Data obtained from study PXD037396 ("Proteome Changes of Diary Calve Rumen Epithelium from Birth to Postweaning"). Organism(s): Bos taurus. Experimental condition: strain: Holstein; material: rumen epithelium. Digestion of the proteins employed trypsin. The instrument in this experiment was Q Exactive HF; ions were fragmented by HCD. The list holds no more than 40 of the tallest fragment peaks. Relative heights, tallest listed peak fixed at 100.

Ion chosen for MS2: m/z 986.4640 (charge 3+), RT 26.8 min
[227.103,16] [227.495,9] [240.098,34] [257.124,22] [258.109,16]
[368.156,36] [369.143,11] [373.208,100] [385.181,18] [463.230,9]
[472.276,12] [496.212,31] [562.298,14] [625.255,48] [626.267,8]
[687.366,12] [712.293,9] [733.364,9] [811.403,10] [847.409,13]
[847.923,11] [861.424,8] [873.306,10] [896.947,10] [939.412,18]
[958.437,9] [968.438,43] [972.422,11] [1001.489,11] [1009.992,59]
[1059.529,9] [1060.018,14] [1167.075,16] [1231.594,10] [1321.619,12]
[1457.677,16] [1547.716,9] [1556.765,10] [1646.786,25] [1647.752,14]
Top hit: [-17.0265]-QQQQESQVPEVHVEQQQQESQVPEK
Estimated confidence: 0.99
Other possibilities: none close
Calculated monoisotopic mass: 2956.3799 Da; Precursor error: -3.3 ppm; Cleavages seen: 14 of 24; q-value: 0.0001
Fragment assignments: internal-PE = 227.103, b2 = 240.098, internal-QQ = 257.124, internal-QE = 258.109, b3 = 368.156, y3 = 373.208, internal-QQQ = 385.181, internal-PEVH = 463.230, y4 = 472.276, b4 = 496.212, internal-PEVHV = 562.298, b5 = 625.255, y6 = 687.366, b6 = 712.293, y14++ = 847.409, y15++ = 896.947, b8 = 939.412, y17-NH3++ = 1001.489, y17++ = 1009.992, y18++ = 1059.529, y20++ = 1167.075, y21++ = 1231.594, y12 = 1457.677, y13 = 1556.765